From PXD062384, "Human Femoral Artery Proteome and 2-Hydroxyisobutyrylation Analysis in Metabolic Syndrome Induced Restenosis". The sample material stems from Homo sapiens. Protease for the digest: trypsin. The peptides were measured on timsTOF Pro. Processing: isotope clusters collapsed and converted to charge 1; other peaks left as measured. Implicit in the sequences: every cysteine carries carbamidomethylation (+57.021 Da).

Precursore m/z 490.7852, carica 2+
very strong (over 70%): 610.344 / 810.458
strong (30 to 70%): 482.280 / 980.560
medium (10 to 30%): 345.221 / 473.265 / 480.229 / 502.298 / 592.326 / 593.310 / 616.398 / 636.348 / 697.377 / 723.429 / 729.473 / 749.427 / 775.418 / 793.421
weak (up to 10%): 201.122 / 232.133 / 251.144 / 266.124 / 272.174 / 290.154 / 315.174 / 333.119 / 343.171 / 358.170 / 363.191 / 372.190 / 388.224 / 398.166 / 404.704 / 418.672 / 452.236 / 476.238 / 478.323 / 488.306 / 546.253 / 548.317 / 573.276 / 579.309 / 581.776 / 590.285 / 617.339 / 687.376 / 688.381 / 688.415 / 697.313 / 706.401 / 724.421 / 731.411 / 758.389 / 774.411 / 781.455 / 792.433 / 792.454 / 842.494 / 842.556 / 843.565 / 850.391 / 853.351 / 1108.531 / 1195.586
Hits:
  GLSLQHIGR, very strong
Modified residues: none; Mass error: -0.5 ppm; Intensity explained: 55%; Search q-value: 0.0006; From protein: ERI1 exoribonuclease 3 (ERI3, O43414); Protein positions: 297-305; Protein's organism: Homo sapiens; Precursor neutral mass: 979.556 Da
Interpreted peaks:
- 201.122: internal-LS
- 266.124: internal-QH
- 345.221: y3
- 482.280: y4
- 593.310: y5-NH3
- 610.344: y5
- 636.348: b6
- 706.401: y6-NH3
- 723.429: y6
- 731.411: b7-H2O
- 749.427: b7
- 792.454: y7-H2O
- 793.421: y7-NH3
- 810.458: y7
- 980.560: p